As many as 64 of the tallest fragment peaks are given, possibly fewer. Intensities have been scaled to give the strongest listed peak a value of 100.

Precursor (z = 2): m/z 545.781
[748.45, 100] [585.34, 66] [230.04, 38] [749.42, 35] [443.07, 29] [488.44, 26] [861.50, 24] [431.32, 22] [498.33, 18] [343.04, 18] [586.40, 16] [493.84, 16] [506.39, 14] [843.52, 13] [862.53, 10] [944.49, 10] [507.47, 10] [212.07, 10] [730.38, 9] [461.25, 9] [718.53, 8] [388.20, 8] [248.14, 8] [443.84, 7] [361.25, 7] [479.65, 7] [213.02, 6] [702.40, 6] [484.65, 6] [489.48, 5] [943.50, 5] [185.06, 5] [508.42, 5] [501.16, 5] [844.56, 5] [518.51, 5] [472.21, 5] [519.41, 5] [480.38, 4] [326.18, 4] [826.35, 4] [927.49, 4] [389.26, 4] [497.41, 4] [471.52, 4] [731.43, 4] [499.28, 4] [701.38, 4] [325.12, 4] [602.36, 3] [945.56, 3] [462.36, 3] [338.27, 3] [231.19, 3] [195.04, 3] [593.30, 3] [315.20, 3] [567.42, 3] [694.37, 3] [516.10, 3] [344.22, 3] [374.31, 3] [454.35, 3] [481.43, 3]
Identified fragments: 212.07 -> b2-H2O, 230.04 -> b2, 248.14 -> y2, 315.20 -> a3, 325.12 -> b3-H2O, 326.18 -> b3-NH3, 343.04 -> b3, 361.25 -> y3, 431.32 -> y7²⁺, 480.38 -> y4-H2O, 488.44 -> y8²⁺, 498.33 -> y4, 499.28 -> y4 isotope, 506.39 -> b4, 567.42 -> y5-H2O, 585.34 -> y5, 586.40 -> y5 isotope, 593.30 -> b5, 730.38 -> b6, 748.45 -> y6, 749.42 -> y6 isotope, 826.35 -> b7-NH3, 843.52 -> b7 or y7-H2O, 861.50 -> y7, 862.53 -> y7 isotope, 927.49 -> b8-NH3, 944.49 -> b8, 945.56 -> b8 isotope
Candidate: DNLYSHITK (confidence 99%)
PTMs: none; Chemical formula: C48H75N13O16; Protein match: ATPase dynein-related AAA domain-containing protein (mhp696, Q5ZZL2); Position in protein: 757-765; Protein's organism: Mesomycoplasma hyopneumoniae; Neutral mass: 1089.547 Da; Order not shown by the fragments: none

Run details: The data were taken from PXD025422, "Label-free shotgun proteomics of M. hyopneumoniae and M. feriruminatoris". Organisms in this study: Mesomycoplasma hyopneumoniae 232 and Mycoplasma feriruminatoris. Recorded for this sample: strain: 232; material: cells; medium: Hayflick medium without glucose with 0.5% sodium pyruvate; time: 48 h growth. Proteolysis was carried out with trypsin. Measured on LTQ Orbitrap Velos (CID). Fragment tolerance: 0.5 m/z.